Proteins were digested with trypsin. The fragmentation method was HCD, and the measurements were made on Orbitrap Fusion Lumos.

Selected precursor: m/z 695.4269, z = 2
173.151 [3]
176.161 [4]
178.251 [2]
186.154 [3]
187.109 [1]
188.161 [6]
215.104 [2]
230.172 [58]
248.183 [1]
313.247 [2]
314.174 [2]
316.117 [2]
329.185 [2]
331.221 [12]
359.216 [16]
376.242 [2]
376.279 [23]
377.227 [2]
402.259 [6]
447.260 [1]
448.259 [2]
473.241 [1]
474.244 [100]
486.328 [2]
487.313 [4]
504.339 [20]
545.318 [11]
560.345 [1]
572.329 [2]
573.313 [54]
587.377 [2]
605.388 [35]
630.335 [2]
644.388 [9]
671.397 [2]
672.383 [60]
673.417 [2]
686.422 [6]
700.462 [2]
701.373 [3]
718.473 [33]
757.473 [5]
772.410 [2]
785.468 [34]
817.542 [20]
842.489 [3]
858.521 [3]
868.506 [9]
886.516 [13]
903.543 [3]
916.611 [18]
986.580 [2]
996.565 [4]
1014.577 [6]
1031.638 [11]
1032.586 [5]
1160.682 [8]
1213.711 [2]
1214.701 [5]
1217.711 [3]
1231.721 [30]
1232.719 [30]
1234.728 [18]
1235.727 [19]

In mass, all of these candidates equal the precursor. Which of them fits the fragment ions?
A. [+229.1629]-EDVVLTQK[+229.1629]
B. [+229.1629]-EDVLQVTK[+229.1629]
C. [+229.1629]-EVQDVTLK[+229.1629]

Result: A, [+229.1629]-EDVVLTQK[+229.1629]. Tally of matched b and y ions: 14 for A, 8 for B and 5 for C.

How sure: almost certain, 99%
Ion assignments:
  474.244 b2
  672.383 b4
  230.172 tag ion
  573.313 b3
  605.388 y3
  785.468 b5
  718.473 y4
  376.279 y1
  504.339 y2
  817.542 y5
  916.611 y6
  359.216 b1
  886.516 b6
  331.221 a1
  545.318 a3
  1031.638 y7
  644.388 a4
  868.506 b6-18
  1014.577 b7
  686.422 parent-18^2
  757.473 a5
  487.313 y2-17
  996.565 b7-18
  858.521 a6
  314.174 internal DVV
  700.462 y4-18
  215.104 internal DV
  986.580 a7
  486.328 y2-18
  587.377 y3-18
  187.109 internal DV-28